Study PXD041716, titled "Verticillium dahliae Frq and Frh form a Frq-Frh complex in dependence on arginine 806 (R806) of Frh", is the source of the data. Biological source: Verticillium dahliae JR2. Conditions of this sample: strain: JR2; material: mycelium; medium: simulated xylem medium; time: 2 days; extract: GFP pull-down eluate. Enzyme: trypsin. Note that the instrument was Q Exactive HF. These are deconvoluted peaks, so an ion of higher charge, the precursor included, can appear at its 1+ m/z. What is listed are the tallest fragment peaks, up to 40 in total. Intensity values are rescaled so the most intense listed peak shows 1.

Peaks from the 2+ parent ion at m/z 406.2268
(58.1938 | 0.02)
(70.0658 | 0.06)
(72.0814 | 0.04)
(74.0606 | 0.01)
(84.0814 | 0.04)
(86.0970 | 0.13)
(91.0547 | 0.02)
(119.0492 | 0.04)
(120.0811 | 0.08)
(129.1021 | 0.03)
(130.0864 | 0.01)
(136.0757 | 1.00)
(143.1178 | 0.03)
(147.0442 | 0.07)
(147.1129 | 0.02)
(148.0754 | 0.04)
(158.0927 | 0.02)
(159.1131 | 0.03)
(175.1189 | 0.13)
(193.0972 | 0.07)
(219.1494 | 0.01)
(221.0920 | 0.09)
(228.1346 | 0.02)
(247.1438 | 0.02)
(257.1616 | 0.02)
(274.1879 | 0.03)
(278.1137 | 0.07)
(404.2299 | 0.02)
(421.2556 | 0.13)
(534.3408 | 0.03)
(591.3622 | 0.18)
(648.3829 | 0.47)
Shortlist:
* YGGLFVR (0.99)
Modifications: none | Chemical formula: C39H58N10O9 | Calculated monoisotopic mass: 810.4388 Da | Precursor error: +0.3 ppm | Bond coverage: 6 of 6 | Source protein: Catalase-peroxidase (katG, A0A2J8CR15) | Location: 86-92 | Protein's organism: Verticillium dahliae | Observed mass: 810.439 Da
Assignments:
72.0814: imm. V
86.0970: imm. L/I
120.0811: imm. F
136.0757: imm. Y
158.0927: y1-NH3
175.1189: y1
193.0972: a2
219.1494: internal-FV-CO
221.0920: b2
228.1346: internal-GGL
247.1438: internal-FV
257.1616: y2-NH3
274.1879: y2
278.1137: b3
404.2299: y3-NH3
421.2556: y3
534.3408: y4
591.3622: y5
648.3829: y6